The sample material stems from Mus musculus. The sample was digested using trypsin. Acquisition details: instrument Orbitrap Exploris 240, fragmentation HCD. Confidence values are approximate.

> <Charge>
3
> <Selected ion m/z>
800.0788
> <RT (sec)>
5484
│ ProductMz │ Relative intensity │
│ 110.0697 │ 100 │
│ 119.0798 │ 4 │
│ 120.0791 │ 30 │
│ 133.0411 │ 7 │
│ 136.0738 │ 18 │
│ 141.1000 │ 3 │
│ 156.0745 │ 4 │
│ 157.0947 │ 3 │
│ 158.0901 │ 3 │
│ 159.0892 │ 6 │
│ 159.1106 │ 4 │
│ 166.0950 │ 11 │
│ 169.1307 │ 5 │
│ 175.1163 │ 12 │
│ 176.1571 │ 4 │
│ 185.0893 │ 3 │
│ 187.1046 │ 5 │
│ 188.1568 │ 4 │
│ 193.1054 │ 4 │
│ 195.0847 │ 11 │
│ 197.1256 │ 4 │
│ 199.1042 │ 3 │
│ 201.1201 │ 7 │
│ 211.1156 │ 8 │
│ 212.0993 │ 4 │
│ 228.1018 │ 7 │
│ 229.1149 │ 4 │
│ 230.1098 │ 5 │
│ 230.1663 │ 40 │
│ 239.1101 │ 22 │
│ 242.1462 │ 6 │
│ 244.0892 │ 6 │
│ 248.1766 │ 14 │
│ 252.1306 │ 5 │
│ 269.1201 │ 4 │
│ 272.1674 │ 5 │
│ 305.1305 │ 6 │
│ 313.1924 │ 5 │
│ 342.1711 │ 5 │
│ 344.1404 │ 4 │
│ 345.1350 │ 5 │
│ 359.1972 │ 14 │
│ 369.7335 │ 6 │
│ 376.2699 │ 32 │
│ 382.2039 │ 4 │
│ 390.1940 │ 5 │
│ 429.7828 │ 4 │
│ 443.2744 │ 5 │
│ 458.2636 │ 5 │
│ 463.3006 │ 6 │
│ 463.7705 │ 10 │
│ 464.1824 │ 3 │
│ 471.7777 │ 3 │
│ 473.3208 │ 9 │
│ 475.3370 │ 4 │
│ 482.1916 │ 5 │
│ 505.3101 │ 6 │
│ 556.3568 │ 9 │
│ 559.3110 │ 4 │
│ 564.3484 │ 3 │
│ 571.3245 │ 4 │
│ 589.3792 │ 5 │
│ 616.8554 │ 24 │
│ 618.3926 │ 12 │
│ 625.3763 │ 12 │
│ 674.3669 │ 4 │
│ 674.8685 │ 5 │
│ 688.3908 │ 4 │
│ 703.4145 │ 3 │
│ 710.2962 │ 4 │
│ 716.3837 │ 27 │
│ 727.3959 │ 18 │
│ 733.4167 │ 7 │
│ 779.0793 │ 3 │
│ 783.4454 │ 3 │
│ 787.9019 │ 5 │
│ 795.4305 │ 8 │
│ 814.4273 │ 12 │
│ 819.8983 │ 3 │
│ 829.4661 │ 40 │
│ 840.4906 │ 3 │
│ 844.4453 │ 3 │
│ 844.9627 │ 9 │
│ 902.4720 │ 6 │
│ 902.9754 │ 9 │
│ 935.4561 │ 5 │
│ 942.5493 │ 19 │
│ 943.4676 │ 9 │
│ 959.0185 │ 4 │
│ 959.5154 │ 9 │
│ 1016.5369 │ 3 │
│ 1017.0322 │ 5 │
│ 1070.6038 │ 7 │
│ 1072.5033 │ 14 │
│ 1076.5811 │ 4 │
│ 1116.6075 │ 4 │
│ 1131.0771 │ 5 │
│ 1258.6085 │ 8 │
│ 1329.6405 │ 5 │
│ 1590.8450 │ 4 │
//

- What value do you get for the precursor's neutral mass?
  Subtract 1.00728 from the m/z and multiply the result by 3: 2397.215 Da.

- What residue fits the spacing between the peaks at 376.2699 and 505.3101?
  Here the gap is 129.0402, a match for glutamate (E) with its residue mass of 129.0426.

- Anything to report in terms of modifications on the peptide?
  Yes. On the peptide: a TMT 6/10/11-plex tag on K18.

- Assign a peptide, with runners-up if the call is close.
  HTQDIDVIEDVMLRDLEK[TMT6plex]
Confidence in the match: confident

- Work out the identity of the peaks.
  110.0697 [immonium H], 211.1156 [a(2)+], 230.1663 [tag ion], 239.1101 [b(2)+], 344.1404 [int. DID], 345.1350 [int. TQD], 376.2699 [y(1)+], 464.1824 [b(4)-H2O+], 482.1916 [b(4)+], 505.3101 [y(2)+], 616.8554 [y(8)++], 618.3926 [y(3)+], 674.3669 [y(9)++], 674.8685 [y(9)++ iso1], 710.2962 [b(6)+], 733.4167 [y(4)+], 795.4305 [y(11)++], 844.9627 [y(12)++], 902.4720 [y(13)++], 902.9754 [y(13)++ iso1], 959.0185 [y(14)++], 959.5154 [y(14)++ iso1], 1016.5369 [y(15)++], 1017.0322 [y(15)++ iso1], 1116.6075 [y(7)-NH3+], 1131.0771 [y(17)++]